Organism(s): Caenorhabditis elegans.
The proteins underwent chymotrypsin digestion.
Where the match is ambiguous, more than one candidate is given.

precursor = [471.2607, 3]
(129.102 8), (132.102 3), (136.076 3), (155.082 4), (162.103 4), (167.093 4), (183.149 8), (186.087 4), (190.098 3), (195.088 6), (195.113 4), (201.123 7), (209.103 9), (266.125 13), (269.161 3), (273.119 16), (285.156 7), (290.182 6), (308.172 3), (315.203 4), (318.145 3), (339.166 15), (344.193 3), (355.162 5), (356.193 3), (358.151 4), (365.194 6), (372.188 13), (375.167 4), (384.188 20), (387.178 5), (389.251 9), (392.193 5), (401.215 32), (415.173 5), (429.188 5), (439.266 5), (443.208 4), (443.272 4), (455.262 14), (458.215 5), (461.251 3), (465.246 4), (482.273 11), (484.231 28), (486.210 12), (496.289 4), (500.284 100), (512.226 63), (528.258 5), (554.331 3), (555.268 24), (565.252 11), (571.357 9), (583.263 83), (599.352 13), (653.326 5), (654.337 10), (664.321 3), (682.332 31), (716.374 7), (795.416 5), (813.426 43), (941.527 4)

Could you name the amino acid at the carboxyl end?
It is leucine or isoleucine (L/I).

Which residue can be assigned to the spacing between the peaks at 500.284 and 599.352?
The gap amounts to 99.068; the matching residue is valine (V) at residue mass 99.068.

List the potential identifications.
- KSGQVVPGYGHAVL (0.99)

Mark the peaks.
  500.284 b5
  583.263 int PGYGHA
  512.226 int PGYGH
  813.426 y8
  401.215 b4
  384.188 b4-NH3
  273.119 int SGQ
  599.352 b6
  266.125 int GHA
  372.188 int SGQV
  482.273 b5-H2O
  571.357 a6
  285.156 int GQV
  716.374 y7
  365.194 int GHAV
  439.266 y4
  429.188 int YGHA
  415.173 int GYGH
  375.167 int PGYG
  358.151 int YGH
  496.289 y5
  136.076 imm(Y)
  308.172 int HAV
  318.145 int PGY
  132.102 y1

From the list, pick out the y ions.
y1, y4, y5, y7 and y8.

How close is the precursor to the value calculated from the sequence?
Calculated m/z: 471.2613; error: -1.2 ppm.

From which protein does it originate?
Probable citrate synthase, mitochondrial (cts-1, P34575), residues 339 to 352.

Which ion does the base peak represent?
m/z: 500.284 | Ion: b5 | Description: the first 5 residues (KSGQV), charge 1+